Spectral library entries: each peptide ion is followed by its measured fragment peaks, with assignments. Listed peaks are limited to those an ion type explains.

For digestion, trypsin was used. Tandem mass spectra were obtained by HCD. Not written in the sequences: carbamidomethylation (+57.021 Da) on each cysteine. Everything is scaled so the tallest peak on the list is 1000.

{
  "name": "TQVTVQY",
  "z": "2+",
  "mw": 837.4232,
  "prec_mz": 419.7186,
  "mz": [72.081, 74.060, 84.045, 101.071, 136.075, 182.081, 230.113, 292.128, 293.111, 329.181, 412.217, 430.228, 511.285],
  "intensity": [1000, 411, 725, 737, 918, 780, 640, 120, 225, 203, 328, 191, 96],
  "assignment": ["immonium V", "a1", "immonium Q-NH3", "immonium Q", "immonium Y", "y1", "b2", "y2-H2O", "y2-NH3", "b3", "b4-H2O", "b4", "b5-H2O"]
}
Est. probability: 95%